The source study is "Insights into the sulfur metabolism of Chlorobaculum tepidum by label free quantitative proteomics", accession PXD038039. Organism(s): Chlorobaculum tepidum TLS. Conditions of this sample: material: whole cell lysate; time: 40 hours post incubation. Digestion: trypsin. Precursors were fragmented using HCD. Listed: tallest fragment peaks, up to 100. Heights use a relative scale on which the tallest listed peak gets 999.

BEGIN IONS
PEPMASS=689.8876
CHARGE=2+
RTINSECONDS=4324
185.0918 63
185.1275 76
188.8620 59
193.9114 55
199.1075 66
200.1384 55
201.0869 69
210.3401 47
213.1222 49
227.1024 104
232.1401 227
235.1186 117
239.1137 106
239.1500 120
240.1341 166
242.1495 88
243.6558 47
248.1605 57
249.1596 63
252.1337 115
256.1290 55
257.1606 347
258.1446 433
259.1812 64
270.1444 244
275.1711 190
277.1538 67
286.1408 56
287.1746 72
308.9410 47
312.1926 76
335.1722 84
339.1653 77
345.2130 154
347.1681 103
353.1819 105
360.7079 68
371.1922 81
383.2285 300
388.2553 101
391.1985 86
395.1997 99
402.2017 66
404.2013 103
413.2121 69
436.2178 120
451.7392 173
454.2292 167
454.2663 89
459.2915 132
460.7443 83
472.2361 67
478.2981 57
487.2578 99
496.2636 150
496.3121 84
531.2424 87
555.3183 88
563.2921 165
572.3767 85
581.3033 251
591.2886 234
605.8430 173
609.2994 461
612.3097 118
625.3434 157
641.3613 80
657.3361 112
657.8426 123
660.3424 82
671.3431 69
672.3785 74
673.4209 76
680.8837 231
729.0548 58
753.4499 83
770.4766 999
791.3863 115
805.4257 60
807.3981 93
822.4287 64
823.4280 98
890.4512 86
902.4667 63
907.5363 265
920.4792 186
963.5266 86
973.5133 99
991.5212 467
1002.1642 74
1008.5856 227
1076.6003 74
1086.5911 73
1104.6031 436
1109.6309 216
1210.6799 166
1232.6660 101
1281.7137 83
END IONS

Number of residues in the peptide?
It contains 13 residues.

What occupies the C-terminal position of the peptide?
Residue: lysine (K).

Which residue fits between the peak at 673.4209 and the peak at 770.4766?
The gap is 97.0557, which matches proline (P), residue mass 97.0528.

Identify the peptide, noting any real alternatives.
PATTTHPTLALQK
Assignment confidence: confident

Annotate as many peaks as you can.
ion	m/z
y2	275.1711
y3	388.2553
y4	459.2915
y5	572.3767
y6	673.4209
y7	770.4766
y8	907.5363
y8^2+	454.2663
y9	1008.5856
y10	1109.6309
y10^2+	555.3183
y11	1210.6799
y11^2+	605.8430
y12	1281.7137
y12^2+	641.3613
b3	270.1444
b4	371.1922
b5	472.2361
b6	609.2994
b8	807.3981
b8^2+	404.2013
b9	920.4792
b9^2+	460.7443
b10	991.5212
b10^2+	496.2636
b11	1104.6031
b12	1232.6660
y2-H2O	257.1606
y2-NH3	258.1446
y7-NH3	753.4499
b3-H2O	252.1337
b4-H2O	353.1819
b5-H2O	454.2292
b6-H2O	591.2886
b8-H2O^2+	395.1997
b9-H2O	902.4667
b9-H2O^2+	451.7392
b10-H2O	973.5133
b10-H2O^2+	487.2578
b11-H2O	1086.5911
a3	242.1495
a6	581.3033
a10	963.5266
precursor-H2O^2+	680.8837
internal-LA	185.1275
internal-PT	199.1075
internal-HP	235.1186
internal-TH	239.1137
internal-PTL	312.1926
internal-PTLA	383.2285
internal-PTLAL	496.3121

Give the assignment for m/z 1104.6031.
The annotation at m/z 1104.6031 is b11, which stands for the first 11 residues (PATTTHPTLAL), charge 1+.

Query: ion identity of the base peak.
The m/z 770.4766 peak is y7, meaning the last 7 residues (PTLALQK), charge 1+.

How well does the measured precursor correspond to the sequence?
-0.7 ppm, based on a calculated m/z of 689.8881.